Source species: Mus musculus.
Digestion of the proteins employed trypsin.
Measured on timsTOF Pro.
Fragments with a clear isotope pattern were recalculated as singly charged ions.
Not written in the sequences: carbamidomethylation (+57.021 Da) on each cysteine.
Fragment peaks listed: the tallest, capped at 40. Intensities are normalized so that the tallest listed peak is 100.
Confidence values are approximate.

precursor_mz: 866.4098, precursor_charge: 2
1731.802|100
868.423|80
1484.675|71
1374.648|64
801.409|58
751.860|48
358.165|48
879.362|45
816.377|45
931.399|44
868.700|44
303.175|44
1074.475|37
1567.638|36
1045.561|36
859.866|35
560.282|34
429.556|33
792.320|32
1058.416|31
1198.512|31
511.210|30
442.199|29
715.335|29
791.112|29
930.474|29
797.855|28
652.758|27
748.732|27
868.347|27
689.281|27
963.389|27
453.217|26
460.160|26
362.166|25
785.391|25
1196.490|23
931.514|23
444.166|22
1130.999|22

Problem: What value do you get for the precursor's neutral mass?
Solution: Neutral mass = 2 × (m/z − 1.00728) = 1730.805 Da.

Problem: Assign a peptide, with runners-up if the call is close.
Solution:
#1 TQQTN(deam)DIELQQEQR	0.95

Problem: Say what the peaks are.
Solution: {"1484.675": "y12-H2O", "1374.648": "y11", "801.409": "y6", "751.860": "y12²⁺", "931.399": "b8", "303.175": "y2", "560.282": "y4", "442.199": "b4-NH3", "930.474": "y7", "689.281": "b6"}

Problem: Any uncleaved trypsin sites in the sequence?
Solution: Missed cleavages: none.

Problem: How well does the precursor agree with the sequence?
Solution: Theoretical m/z = 866.4108, thus error = -1.2 ppm.

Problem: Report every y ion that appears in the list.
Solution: y2, y4, y6, y7, y11 and y12.